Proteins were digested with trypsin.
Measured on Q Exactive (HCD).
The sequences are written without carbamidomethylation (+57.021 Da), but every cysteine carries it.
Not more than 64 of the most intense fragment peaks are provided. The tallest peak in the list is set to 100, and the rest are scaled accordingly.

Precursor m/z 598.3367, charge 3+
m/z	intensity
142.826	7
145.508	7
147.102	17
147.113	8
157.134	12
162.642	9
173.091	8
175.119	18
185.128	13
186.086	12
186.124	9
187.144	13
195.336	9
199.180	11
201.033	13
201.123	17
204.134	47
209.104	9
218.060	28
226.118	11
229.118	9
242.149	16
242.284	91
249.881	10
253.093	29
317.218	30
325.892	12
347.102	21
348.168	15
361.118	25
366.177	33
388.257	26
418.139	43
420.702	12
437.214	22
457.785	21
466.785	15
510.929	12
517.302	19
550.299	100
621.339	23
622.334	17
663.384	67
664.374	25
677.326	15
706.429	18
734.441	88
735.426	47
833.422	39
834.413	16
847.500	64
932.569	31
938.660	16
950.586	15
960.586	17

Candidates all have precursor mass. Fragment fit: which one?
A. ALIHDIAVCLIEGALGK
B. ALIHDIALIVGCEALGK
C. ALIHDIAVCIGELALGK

B: ALIHDIALIVGCEALGK.

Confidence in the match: 0.99
Fragment assignments: 147.113 [y1]; 157.134 [a2]; 185.128 [b2]; 186.124 [y2-H2O]; 204.134 [y2]; 242.149 [internal ALG]; 317.218 [y3]; 347.102 [internal GCE]; 361.118 [internal CEA]; 366.177 [internal IHD]; 388.257 [y4]; 418.139 [internal GCEA]; 437.214 [internal HDIA]; 517.302 [y5]; 550.299 [b5]; 663.384 [b6]; 677.326 [y6]; 833.422 [y8]; 847.500 [b8]; 960.586 [b9]